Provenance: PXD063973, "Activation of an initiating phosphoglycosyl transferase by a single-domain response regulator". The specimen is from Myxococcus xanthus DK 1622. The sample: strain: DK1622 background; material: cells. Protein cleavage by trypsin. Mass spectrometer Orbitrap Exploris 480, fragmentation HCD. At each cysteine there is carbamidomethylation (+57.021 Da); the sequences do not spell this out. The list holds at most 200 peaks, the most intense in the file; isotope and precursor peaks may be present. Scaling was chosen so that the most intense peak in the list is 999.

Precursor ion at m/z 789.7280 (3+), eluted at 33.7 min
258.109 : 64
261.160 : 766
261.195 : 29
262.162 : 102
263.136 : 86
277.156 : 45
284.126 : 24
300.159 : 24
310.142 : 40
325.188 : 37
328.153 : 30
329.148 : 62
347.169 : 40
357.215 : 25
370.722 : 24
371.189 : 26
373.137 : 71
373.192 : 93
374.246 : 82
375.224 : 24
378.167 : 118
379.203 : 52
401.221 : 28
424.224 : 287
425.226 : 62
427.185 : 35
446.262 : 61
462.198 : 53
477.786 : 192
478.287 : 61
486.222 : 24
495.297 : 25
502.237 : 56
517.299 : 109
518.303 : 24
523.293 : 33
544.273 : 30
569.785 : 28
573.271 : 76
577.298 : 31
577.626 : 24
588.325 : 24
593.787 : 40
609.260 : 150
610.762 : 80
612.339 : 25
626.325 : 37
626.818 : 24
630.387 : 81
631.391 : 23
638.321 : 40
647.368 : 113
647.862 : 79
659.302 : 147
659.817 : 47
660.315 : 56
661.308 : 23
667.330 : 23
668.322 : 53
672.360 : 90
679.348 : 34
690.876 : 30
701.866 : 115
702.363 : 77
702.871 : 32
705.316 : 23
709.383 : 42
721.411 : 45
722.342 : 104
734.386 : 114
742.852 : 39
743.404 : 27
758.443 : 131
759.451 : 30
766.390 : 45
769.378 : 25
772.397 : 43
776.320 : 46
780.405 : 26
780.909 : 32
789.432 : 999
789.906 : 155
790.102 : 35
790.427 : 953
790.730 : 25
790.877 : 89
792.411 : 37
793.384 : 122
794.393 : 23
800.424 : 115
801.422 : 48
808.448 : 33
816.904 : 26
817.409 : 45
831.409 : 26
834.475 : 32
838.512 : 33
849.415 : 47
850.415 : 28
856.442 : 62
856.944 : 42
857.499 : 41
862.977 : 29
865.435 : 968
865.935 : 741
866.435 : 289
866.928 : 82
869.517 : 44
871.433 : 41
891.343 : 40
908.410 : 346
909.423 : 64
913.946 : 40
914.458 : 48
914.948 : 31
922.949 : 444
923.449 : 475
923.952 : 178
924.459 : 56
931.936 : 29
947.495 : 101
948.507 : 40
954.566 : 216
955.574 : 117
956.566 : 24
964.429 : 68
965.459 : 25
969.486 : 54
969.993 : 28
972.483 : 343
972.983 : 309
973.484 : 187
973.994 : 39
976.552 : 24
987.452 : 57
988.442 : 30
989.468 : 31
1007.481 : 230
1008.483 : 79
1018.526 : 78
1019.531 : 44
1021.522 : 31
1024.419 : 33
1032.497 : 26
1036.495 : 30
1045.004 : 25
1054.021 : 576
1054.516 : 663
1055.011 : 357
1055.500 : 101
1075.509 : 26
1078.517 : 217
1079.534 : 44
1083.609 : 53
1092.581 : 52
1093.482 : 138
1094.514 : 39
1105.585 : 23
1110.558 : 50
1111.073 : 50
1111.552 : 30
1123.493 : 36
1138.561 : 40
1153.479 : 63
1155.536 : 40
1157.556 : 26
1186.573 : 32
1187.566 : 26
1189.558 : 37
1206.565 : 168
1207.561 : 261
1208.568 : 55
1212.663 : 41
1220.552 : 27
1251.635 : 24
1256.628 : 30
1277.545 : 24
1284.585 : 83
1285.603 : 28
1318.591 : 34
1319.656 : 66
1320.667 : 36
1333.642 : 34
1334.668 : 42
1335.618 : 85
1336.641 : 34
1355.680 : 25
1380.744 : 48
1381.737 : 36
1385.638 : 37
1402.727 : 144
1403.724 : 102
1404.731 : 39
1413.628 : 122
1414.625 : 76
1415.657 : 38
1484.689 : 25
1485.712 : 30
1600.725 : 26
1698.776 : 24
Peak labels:
375.224 → y3
446.262 → y4
517.299 → y5
630.387 → y6
758.443 → y7
954.566 → y9
477.786 → y9(2+)
1083.609 → y10
1212.663 → y11
1380.744 → y13
690.876 → y13(2+)
766.390 → y14(2+)
816.904 → y15(2+)
865.435 → y16(2+)
922.949 → y17(2+)
972.483 → y18(2+)
1054.021 → y19(2+)
1110.558 → y20(2+)
261.160 → b2
424.224 → b3
523.293 → b4
638.321 → b5
987.452 → b8
1155.536 → b10
1284.585 → b11
1413.628 → b12
357.215 → y3-H2O
370.722 → y7-H2O(2+)
856.442 → y16-H2O(2+)
913.946 → y17-H2O(2+)
1045.004 → y19-H2O(2+)
495.297 → a4
277.156 → internal-LY
325.188 → internal-PVQ
378.167 → internal-YVD
427.185 → internal-PAEE
262.162 → b2 isotope
425.226 → b3 isotope
478.287 → y9(2+) isotope
518.303 → y5 isotope
631.391 → y6 isotope
759.451 → y7 isotope
817.409 → y15(2+) isotope
856.944 → y16-H2O(2+) isotope
865.935 → y16(2+) isotope
866.435 → y16(2+) 2nd isotope
923.449 → y17(2+) isotope
923.952 → y17(2+) 2nd isotope
924.459 → y17(2+) 3rd isotope
955.574 → y9 isotope
972.983 → y18(2+) isotope
973.484 → y18(2+) 2nd isotope
973.994 → y18(2+) 3rd isotope
1054.516 → y19(2+) isotope
1055.011 → y19(2+) 2nd isotope
1381.737 → y13 isotope
1414.625 → b12 isotope
Match: FLYVDPTEPAEEPVQLAAEVK with a sodium ion in place of a proton (+21.982 Da) (unlocalised)
ID confidence: highly likely, 90%
Source protein: FHA domain protein (MXAN_2464, Q1D9I9)
Protein's organism: Myxococcus xanthus
Measured neutral mass: 2366.162 Da